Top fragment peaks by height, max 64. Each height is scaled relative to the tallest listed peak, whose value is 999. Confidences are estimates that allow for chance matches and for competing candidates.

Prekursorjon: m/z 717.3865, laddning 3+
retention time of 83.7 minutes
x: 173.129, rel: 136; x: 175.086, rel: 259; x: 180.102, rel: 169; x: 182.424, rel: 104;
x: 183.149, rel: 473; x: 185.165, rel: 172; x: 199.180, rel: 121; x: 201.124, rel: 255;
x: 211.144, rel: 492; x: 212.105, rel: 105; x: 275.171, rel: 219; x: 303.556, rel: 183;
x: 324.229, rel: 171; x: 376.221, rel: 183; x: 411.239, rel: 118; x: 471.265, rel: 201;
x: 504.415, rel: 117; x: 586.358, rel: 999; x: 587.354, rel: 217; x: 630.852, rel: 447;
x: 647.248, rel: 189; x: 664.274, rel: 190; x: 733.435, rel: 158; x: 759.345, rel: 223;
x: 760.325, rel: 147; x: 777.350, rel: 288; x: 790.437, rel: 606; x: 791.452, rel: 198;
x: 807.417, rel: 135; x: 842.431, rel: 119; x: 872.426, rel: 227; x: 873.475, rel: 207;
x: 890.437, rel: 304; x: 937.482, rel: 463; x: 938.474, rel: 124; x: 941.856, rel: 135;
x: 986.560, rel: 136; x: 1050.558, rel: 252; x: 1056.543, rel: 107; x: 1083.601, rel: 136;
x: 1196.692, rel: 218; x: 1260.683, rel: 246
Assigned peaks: 275.17 -> y3 +AGK, 376.22 -> y4 +T, 586.36 -> y6 +PL, 733.44 -> y7 +F, 790.44 -> y8 +G, 937.48 -> y9 +M[Oxidation], 1050.56 -> y10 +L, 1260.68 -> y12 +PL, 630.85 -> y12^2, 873.48 -> y16^2, 664.27 -> b5, 777.35 -> b6 +I, 890.44 -> b7 +L, 180.10 -> y4-17^2, 986.56 -> y10-64, 1196.69 -> y12-64, 647.25 -> b5-17, 759.35 -> b6-18, 760.33 -> b6-17, 872.43 -> b7-18, 183.15 -> LP-28 internal, 211.14 -> LP internal, 324.23 -> ILP internal, 471.27 -> PLLM[Oxidation] internal
First choice: QEFGW[Oxidation]ILPLLM[Oxidation]GFPLTAGK [likely, 70%]

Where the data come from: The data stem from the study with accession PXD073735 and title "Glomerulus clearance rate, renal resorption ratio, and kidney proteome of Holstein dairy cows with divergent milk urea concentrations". Taxon: Bos taurus. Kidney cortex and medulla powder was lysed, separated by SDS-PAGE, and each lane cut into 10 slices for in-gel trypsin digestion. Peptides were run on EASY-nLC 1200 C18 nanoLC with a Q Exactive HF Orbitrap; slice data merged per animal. Experimental condition: strain: German Holstein; material: kidney cortex and medulla; medium: total mixed ration, 15% crude protein. Enzyme used for proteolysis: trypsin. The mass spectrometer was Q Exactive HF.